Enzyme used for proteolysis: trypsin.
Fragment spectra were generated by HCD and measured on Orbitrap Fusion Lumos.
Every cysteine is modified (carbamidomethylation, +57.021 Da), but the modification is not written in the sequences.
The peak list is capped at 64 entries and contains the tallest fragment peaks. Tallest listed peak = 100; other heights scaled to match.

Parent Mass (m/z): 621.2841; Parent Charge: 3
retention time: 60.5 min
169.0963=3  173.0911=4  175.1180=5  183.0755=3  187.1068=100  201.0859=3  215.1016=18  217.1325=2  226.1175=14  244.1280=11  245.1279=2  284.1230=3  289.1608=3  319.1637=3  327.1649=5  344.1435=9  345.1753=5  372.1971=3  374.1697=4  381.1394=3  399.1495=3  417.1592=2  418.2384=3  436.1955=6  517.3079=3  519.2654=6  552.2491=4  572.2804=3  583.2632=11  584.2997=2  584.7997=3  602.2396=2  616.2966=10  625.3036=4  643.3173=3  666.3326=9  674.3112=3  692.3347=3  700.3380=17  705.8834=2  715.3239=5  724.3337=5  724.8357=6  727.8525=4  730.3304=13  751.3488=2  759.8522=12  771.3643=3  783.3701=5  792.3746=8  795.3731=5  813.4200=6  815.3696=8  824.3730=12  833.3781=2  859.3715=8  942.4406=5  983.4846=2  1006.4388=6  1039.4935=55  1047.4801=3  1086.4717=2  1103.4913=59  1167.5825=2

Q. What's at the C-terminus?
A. Arginine, written R.

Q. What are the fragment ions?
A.
175.1180  y1
289.1608  y2
436.1955  y3
583.2632  y4
730.3304  y5
859.3715  y6
1006.4388  y7
1103.4913  y8
552.2491  y8++
616.2966  y9++
724.3337  y11++
759.8522  y12++
824.3730  y13++
215.1016  b2
344.1435  b3
372.1971  y3-CH4SO
519.2654  y4-CH4SO
666.3326  y5-CH4SO
795.3731  y6-CH4SO
942.4406  y7-CH4SO
1039.4935  y8-CH4SO
1086.4717  y8-NH3
1167.5825  y9-CH4SO
584.2997  y9-CH4SO++
692.3347  y11-CH4SO++
715.3239  y11-H2O++
727.8525  y12-CH4SO++
792.3746  y13-CH4SO++
815.3696  y13-H2O++
187.1068  a2
173.0911  internal AT
183.0755  internal EA-H2O
201.0859  internal EA
217.1325  internal PF-CO
244.1280  internal DK
245.1279  internal PF
327.1649  internal TDK-H2O
345.1753  internal TDK
374.1697  internal PFE
417.1592  internal EATD
584.7997  y9-CH4SO++ isotope
724.8357  y11++ isotope

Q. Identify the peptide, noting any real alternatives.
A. DVEATDKPFEFFM[+15.9949]NR 0.99

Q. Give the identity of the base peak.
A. m/z 187.1068: a2, the first 2 residues (DV), charge 1+, minus CO.